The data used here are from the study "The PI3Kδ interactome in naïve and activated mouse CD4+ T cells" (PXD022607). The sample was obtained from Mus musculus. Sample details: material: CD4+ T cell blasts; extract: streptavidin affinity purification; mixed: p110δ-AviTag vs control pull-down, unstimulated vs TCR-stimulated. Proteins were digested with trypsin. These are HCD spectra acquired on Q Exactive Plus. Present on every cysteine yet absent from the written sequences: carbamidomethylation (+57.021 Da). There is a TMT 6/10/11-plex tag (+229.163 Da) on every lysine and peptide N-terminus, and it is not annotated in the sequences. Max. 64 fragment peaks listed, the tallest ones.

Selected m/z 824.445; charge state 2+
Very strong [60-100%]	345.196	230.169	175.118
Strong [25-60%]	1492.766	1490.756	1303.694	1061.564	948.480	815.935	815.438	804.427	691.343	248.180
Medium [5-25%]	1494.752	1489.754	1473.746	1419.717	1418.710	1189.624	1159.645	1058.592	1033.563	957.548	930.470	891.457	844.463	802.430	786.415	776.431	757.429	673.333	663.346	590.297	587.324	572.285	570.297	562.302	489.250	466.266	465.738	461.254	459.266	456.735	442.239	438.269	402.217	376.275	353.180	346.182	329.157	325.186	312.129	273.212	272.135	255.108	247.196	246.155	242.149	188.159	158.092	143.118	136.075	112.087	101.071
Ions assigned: 230.169 intact tag; 175.118 y1; 345.196 b1; 948.480 b8; 1303.694 y13; 691.343 b5; 815.935 parent-17^2; 815.438 parent-18^2; 804.427 b6; 1061.564 b9; 891.457 b7; 844.463 y8; 158.092 y1-17; 459.266 y4; 489.250 b3; 461.254 a3; 346.182 y3; 757.429 y7; 673.333 b5-18; 930.470 b8-18; 590.297 b4; 957.548 y9; 402.217 b2; 1189.624 b10; 1058.592 y10; 1159.645 y11; 112.087 immonium R-17; 329.157 y3-17; 272.135 y2-17; 587.324 y5; 101.071 immonium Q; 570.297 y5-17; 442.239 y4-17; 663.346 a5; 242.149 int. IQ; 562.302 a4; 1033.563 a9; 786.415 b6-18; 776.431 a6; 572.285 b4-18
Top hit: DGSTTLSGIQLGNR
Certainty: 99%
Formula: C65[13C]4H119N20[15N]O25 | Calculated mass: 1646.8791 Da | Bonds covered: 12 of 13 | Organism: Mus musculus | Measured neutral mass: 1646.875 Da